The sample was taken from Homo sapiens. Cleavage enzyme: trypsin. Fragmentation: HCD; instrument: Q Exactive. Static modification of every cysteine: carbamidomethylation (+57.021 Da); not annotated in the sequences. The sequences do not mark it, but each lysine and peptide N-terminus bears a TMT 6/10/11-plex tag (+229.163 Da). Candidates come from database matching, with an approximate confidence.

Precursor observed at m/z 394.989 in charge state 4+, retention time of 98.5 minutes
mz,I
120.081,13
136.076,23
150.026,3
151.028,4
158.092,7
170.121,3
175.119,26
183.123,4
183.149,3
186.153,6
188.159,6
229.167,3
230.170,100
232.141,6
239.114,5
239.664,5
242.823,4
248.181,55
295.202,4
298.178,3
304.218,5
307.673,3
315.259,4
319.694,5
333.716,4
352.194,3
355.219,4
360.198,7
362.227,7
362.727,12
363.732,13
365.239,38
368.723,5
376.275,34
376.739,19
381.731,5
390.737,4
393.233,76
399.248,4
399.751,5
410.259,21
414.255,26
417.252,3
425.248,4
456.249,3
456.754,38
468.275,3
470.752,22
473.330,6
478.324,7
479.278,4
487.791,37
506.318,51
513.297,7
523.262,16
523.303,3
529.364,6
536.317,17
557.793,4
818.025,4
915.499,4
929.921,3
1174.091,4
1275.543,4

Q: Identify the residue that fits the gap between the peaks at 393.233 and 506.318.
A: Gap 113.085: leucine or isoleucine (L/I), residue mass 113.084.

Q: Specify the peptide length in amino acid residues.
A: 9 residues in total.

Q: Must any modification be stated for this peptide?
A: Negative.

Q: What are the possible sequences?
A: YIPFTHGKR, confident, 98%

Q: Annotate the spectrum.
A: 230.170 is intact tag | 393.233 is b1 | 506.318 is b2 | 365.239 is a1 | 487.791 is y6^2 | 175.119 is y1 | 414.255 is y5^2 | 136.076 is Y immonium | 536.317 is y7^2 | 120.081 is F immonium | 363.732 is y4^2 | 478.324 is a2 | 158.092 is y1-NH3 | 239.114 is int(TH) | 390.737 is precursor-NH3^4 | 479.278 is y6-NH3^2 | 242.823 is y4^3 | 295.202 is y3^2 | 355.219 is y4-NH3^2 | 468.275 is b8^3